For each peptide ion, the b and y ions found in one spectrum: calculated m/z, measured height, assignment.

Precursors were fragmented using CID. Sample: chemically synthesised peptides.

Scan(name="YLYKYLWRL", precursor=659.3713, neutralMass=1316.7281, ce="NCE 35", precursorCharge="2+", x=[1041.59, 1030.54, 878.52, 844.46, 750.43, 731.38, 593.82, 587.37, 577.84, 568.31, 521.30, 474.28, 440.22, 375.72, 288.20, 277.15], rel_int=[33.0, 3.0, 34.0, 7.0, 100.0, 10.0, 43.0, 32.0, 14.0, 6.0, 47.0, 16.0, 15.0, 3.0, 4.0, 18.0], assignment=["y7", "b7", "y6", "b6", "y5", "b5", "b8(2+)", "y4", "y8(2+)", "b4", "y7(2+)", "y3", "b3", "y5(2+)", "y2", "b2"])

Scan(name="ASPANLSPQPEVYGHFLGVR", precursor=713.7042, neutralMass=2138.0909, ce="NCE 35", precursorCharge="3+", x=[991.02, 942.49, 906.97, 849.95, 793.41, 749.89, 641.33, 637.34, 554.29], rel_int=[11.1, 7.4, 25.9, 22.2, 100.0, 51.9, 7.4, 3.7, 18.5], assignment=["y18(2+)", "y17(2+)", "y16(2+)", "y15(2+)", "y14(2+)", "y13(2+)", "b7", "y11(2+)", "b6"])

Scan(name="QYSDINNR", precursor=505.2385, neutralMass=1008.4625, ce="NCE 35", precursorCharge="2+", x=[718.35, 631.32, 607.27, 516.29, 494.19, 403.20, 379.16, 359.68, 316.16, 292.13, 289.16, 175.12], rel_int=[30.0, 14.0, 2.0, 26.0, 2.0, 100.0, 1.0, 17.0, 1.0, 11.0, 15.0, 3.0], assignment=["y6", "y5", "b5", "y4", "b4", "y3", "b3", "y6(2+)", "y5(2+)", "b2", "y2", "y1"])

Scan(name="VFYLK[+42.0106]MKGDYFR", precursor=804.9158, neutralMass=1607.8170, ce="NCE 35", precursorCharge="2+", x=[1434.71, 1362.69, 1287.64, 1199.62, 1124.58, 1086.54, 1009.55, 952.53, 916.43, 824.44, 785.39, 755.38, 693.40, 681.85, 657.30, 600.28, 562.79, 543.77, 523.29, 485.25, 410.21, 322.19, 247.14], rel_int=[5.0, 14.0, 5.0, 20.0, 51.0, 51.0, 7.0, 5.0, 79.0, 17.0, 51.0, 15.0, 21.0, 100.0, 87.0, 44.0, 1.0, 14.0, 7.0, 72.0, 19.0, 5.0, 5.0], assignment=["b11", "y10", "b10", "y9", "b9", "y8", "b8", "b7", "y7", "b6", "y6", "y11(2+)", "b5", "y10(2+)", "y5", "y4", "b9(2+)", "y8(2+)", "b4", "y3", "b3", "y2", "b2"])

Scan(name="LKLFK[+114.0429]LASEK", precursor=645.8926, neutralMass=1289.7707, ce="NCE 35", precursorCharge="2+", x=[1144.67, 1049.60, 1015.63, 936.51, 928.60, 857.56, 789.45, 744.48, 589.35, 572.84, 547.31, 525.30, 508.32, 502.34, 468.76, 434.22, 429.28, 395.23, 372.74, 363.19, 355.27, 276.16, 242.19], rel_int=[15.0, 100.0, 7.0, 52.0, 28.0, 14.0, 25.0, 15.0, 44.0, 4.0, 24.0, 9.0, 1.0, 7.0, 2.0, 14.0, 1.0, 2.0, 2.0, 19.0, 13.0, 3.0, 17.0], assignment=["b9", "y8", "b8", "y7", "b7", "b6", "y6", "b5", "y9(2+)", "b9(2+)", "y5", "y8(2+)", "b8(2+)", "b4", "y7(2+)", "y4", "b6(2+)", "y6(2+)", "b5(2+)", "y3", "b3", "y2", "b2"])

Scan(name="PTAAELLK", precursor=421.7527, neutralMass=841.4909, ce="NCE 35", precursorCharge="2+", x=[745.45, 696.39, 644.40, 583.31, 573.36, 502.32, 470.22, 373.28, 341.18, 270.14, 260.20, 251.67, 199.11, 147.11], rel_int=[47.0, 6.0, 100.0, 8.0, 16.0, 5.0, 7.0, 12.0, 2.0, 3.0, 3.0, 5.0, 22.0, 6.0], assignment=["y7", "b7", "y6", "b6", "y5", "y4", "b5", "y3", "b4", "b3", "y2", "y4(2+)", "b2", "y1"])

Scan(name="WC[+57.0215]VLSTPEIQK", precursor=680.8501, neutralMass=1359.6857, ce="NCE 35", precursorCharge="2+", x=[1214.59, 1174.61, 1086.53, 1014.58, 973.44, 915.51, 802.43, 747.35, 715.40, 646.30, 614.35, 587.81, 559.27, 517.30, 446.19, 388.26, 347.12, 275.17], rel_int=[4.0, 5.0, 3.0, 100.0, 2.0, 98.0, 90.0, 8.0, 41.0, 12.0, 66.0, 4.0, 27.0, 2.0, 43.0, 4.0, 44.0, 4.0], assignment=["b10", "y10", "b9", "y9", "b8", "y8", "y7", "b6", "y6", "b5", "y5", "y10(2+)", "b4", "y4", "b3", "y3", "b2", "y2"])

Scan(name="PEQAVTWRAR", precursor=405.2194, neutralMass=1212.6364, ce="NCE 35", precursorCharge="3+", x=[558.80, 520.27, 494.28, 430.25, 394.73, 355.16, 345.20, 227.10], rel_int=[68.0, 1.0, 100.0, 18.0, 5.0, 4.0, 4.0, 10.0], assignment=["y9(2+)", "b9(2+)", "y8(2+)", "y7(2+)", "y6(2+)", "b3", "y5(2+)", "b2"])

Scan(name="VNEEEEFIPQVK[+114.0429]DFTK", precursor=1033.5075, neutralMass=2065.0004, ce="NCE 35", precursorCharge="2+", x=[1594.81, 1465.77, 1336.73, 1314.62, 1189.66, 1076.57, 990.44, 926.95, 877.36, 851.46, 797.91, 752.39, 730.29, 601.25, 510.26], rel_int=[1.0, 3.0, 7.0, 2.0, 12.0, 100.0, 15.0, 2.0, 7.0, 3.0, 1.0, 5.0, 2.0, 1.0, 2.0], assignment=["y12", "y11", "y10", "b11", "y9", "y8", "b8", "y14(2+)", "b7", "y6", "y12(2+)", "y5", "b6", "b5", "y4"])

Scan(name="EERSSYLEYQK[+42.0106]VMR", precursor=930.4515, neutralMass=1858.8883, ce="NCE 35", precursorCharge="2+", x=[1685.78, 1554.74, 1455.68, 1445.71, 1358.68, 1285.57, 1271.65, 1157.51, 1108.58, 995.50, 994.45, 866.46, 865.41, 801.41, 752.32, 728.34, 703.39, 575.33, 415.19, 405.23, 306.16], rel_int=[5.0, 3.0, 2.0, 13.0, 8.0, 5.0, 6.0, 3.0, 10.0, 20.0, 15.0, 100.0, 58.0, 47.0, 2.0, 3.0, 6.0, 4.0, 3.0, 2.0, 1.0], assignment=["b13", "b12", "b11", "y11", "y10", "b10", "y9", "b9", "y8", "y7", "b8", "y6", "b7", "y12(2+)", "b6", "b11(2+)", "y5", "y4", "b3", "y3", "y2"])

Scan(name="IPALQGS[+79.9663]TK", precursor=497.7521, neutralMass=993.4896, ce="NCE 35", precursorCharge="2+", x=[881.41, 848.39, 784.36, 747.34, 713.32, 600.24, 580.35, 523.32, 472.18, 441.21, 415.16, 395.27, 392.68, 357.17, 300.62, 282.18, 248.16, 211.14, 147.11], rel_int=[13.0, 2.0, 21.0, 3.0, 6.0, 5.0, 2.0, 8.0, 10.0, 99.0, 2.0, 8.0, 100.0, 1.0, 1.0, 8.0, 10.0, 16.0, 1.0], assignment=["y8", "b8", "y7", "b7", "y6", "y5", "b6", "b5", "y4", "y8(2+)", "y3", "b4", "y7(2+)", "y6(2+)", "y5(2+)", "b3", "y2", "b2", "y1"])